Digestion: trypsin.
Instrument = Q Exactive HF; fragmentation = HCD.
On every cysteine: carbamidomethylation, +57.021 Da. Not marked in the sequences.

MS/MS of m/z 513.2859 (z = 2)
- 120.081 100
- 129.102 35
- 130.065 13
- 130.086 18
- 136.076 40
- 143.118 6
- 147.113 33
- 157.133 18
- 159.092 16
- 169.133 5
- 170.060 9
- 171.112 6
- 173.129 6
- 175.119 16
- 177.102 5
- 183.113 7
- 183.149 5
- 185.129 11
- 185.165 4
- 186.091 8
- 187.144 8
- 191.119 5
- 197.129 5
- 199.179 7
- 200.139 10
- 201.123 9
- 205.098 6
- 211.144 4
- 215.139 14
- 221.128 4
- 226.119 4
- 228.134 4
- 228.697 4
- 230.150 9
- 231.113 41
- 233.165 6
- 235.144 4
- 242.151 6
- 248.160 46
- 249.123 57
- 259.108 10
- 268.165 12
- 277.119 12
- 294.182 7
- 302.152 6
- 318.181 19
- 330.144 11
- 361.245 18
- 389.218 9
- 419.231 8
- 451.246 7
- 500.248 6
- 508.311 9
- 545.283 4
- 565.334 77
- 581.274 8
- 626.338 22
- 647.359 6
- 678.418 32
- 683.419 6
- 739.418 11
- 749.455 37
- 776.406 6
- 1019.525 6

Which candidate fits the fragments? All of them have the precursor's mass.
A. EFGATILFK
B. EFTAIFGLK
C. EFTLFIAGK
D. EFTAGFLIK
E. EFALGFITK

Option E, EFALGFITK.

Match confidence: 0.99
Explained peaks: 120.08 [imm(F)]; 129.10 [y1-H2O]; 130.09 [y1-NH3]; 143.12 [int LG-CO]; 147.11 [y1]; 157.13 [int AL-CO]; 171.11 [int LG]; 177.10 [int GF-CO]; 185.13 [int AL]; 187.14 [int IT-CO]; 197.13 [int IT-H2O]; 205.10 [int GF]; 215.14 [int IT]; 230.15 [y2-H2O]; 242.15 [int ALG]; 248.16 [y2]; 249.12 [a2]; 259.11 [b2-H2O]; 277.12 [b2]; 318.18 [int LGF]; 330.14 [b3-H2O]; 361.25 [y3]; 389.22 [int FALG]; 419.23 [int GFIT]; 500.25 [b5-H2O]; 508.31 [y4]; 565.33 [y5]; 678.42 [y6]; 749.46 [y7]